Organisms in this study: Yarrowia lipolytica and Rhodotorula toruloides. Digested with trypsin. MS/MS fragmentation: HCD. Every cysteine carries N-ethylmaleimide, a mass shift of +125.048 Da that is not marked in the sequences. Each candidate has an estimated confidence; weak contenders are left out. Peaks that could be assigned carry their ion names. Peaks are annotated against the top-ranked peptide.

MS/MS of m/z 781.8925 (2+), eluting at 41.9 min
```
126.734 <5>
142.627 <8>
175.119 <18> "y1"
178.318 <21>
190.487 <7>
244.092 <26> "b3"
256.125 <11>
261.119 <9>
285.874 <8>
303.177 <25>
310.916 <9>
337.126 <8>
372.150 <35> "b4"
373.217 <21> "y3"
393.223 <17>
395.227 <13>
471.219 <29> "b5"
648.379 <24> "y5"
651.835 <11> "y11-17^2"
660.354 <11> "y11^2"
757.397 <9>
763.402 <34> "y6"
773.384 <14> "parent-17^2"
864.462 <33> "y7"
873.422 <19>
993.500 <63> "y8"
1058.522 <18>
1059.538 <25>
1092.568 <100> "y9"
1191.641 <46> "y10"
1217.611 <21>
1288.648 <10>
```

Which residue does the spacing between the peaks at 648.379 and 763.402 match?
It works out to 115.023, which fits aspartate (D) (residue mass 115.027).

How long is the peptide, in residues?
Residue count: 14.

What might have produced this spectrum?
1. DGAQVVETDFKPTR, probability 99%

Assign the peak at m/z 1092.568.
m/z 1092.568 is identified as y9, representing the last 9 residues (VETDFKPTR), charge 1+.

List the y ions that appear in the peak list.
y1, y3, y5, y6, y7, y8, y9, y10 and y11.